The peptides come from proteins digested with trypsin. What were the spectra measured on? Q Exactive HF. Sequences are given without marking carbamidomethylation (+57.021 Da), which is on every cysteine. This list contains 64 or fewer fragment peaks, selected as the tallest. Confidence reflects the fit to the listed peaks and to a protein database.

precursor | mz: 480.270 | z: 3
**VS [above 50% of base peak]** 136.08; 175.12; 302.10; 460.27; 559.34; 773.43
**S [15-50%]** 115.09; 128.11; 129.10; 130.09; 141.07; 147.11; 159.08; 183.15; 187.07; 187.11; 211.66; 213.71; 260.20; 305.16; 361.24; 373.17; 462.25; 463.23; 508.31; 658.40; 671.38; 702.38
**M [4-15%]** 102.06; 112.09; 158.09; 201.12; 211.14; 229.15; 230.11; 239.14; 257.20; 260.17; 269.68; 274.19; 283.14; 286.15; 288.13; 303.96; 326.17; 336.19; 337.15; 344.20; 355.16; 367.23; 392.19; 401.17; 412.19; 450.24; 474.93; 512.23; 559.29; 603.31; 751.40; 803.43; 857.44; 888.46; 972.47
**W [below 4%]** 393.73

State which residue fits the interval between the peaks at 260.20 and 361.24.
The interval measures 101.04 and matches threonine (T), residue mass 101.05.

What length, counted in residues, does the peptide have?
12 residues in total.

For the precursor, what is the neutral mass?
Applying (m/z − 1.00728) × 3 yields 1437.788 Da.

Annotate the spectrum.
y_1 +K (147.11), y_2 +L (260.20), y_3 +T (361.24), y_4 +F (508.31), y_5 +Y (671.38), y_5^2 (336.19), y_7 +GE (857.44), y_8 +D (972.47), b_2 +KK (257.20), b_2^2 (129.10), y_1-NH3 (130.09), b_7-NH3 (751.40), int PLD (326.17), int YFT (412.19), int PLDGE (512.23), immonium E (102.06), immonium Y (136.08)

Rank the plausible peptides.
KKPLDGEYFTLK (secure)
Further peaks fit a co-eluting peptide: ADDVVWVR, 2+, precursor 480.25. Ions: y_1 (175.12), b_2 (187.07), y_2 (274.19), b_3 (302.10), b_4 (401.17), y_3 (460.27), y_4 (559.34), y_5 (658.40), y_6 (773.43), y_7 (888.46)